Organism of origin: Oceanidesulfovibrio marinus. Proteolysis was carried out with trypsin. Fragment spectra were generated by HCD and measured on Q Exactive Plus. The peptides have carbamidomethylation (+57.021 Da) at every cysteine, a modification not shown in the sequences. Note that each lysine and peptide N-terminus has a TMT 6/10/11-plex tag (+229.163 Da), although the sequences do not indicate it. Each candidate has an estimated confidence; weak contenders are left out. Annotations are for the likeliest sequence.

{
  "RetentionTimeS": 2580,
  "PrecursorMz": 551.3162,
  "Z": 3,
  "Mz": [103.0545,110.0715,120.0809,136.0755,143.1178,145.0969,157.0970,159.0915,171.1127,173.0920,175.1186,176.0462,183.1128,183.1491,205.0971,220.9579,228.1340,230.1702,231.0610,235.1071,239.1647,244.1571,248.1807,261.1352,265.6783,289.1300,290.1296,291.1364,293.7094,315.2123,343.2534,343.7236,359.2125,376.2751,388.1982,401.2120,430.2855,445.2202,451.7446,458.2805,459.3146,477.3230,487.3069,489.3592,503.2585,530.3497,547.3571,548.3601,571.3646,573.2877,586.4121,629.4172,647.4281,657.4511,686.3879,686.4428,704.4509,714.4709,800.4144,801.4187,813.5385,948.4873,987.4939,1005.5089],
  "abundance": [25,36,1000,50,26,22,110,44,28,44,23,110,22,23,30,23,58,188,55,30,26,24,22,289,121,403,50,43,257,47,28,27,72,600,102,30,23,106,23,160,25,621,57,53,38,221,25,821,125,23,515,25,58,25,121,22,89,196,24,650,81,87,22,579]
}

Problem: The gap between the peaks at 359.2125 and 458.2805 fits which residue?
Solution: Gap: 99.0680 | Match: valine (V) | Residue mass: 99.0684

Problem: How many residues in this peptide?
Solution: Length: 11 residues.

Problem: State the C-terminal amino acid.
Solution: That is lysine (K).

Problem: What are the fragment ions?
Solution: 376.2751 (y1+ +K) | 477.3230 (y2+ +T) | 239.1647 (y2++) | 548.3601 (y3+ +A) | 647.4281 (y4+ +V) | 704.4509 (y5+ +G) | 359.2125 (b1+ +E) | 458.2805 (b2+ +V) | 571.3646 (b3+ +L) | 686.3879 (b4+ +N(deam)) | 801.4187 (b5+ +D) | 948.4873 (b6+ +F) | 1005.5089 (b7+ +G) | 459.3146 (y2-H2O+) | 530.3497 (y3-H2O+) | 265.6783 (y3-H2O++) | 629.4172 (y4-H2O+) | 315.2123 (y4-H2O++) | 686.4428 (y5-H2O+) | 343.7236 (y5-H2O++) | 987.4939 (b7-H2O+) | 430.2855 (a2+) | 143.1178 (internal VA-CO) | 145.0969 (internal AT-CO) | 157.0970 (internal GV) | 171.1127 (internal VA) | 173.0920 (internal AT) | 205.0971 (internal FG) | 228.1340 (internal GVA) | 231.0610 (internal N(deam)D) | 120.0809 (Imm-F) | 230.1702 (whole tag)

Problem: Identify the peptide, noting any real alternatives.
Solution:
#1 EVLN(deam)DFGVATK (0.99)

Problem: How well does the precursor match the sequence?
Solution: We calculate m/z 551.3151, so the error is +2.0 ppm.

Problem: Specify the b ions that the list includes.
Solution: b1, b2, b3, b4, b5, b6 and b7.

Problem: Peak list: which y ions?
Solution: y1, y2, y3, y4 and y5.